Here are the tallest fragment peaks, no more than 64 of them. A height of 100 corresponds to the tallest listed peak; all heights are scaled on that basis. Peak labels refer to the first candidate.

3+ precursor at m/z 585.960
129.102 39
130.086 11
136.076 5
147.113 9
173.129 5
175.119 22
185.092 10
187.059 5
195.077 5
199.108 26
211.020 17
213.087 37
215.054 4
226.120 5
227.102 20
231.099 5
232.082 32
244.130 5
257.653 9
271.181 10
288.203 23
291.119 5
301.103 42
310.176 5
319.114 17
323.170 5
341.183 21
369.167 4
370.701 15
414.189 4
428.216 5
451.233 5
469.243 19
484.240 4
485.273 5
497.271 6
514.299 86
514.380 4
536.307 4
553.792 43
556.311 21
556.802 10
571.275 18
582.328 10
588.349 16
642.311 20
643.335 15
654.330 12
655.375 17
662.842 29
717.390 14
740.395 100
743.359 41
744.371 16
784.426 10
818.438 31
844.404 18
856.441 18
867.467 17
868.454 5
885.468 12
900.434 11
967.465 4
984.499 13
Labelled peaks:
- 129.102: y1-H2O
- 199.108: y3(2+)
- 571.275: y5
- 130.086: y1-NH3
- 147.113: y1
- 310.176: y2
- 136.076: imm Y
- 484.240: y4
- 967.465: b9-H2O
Best candidate: [Gln->pyro-Glu]-QVGEAVRDFSLSSSYK (90%)
PTMs: cyclisation to pyroglutamate on the N-terminus | Molecular formula: C77H118N20O27 | Matched intensity: 11% | Protein's organism: Homo sapiens | Residues the ladder does not order: Q1-L11

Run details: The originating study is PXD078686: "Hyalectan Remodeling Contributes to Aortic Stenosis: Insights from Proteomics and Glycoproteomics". Sample origin: Homo sapiens. Sample details: material: aortic valve leaflet; extract: 4 M guanidine hydrochloride extract (core matrisome), deglycosylated. Enzymatic digestion was performed using trypsin. Instrument: Q Exactive HF (fragmentation by HCD).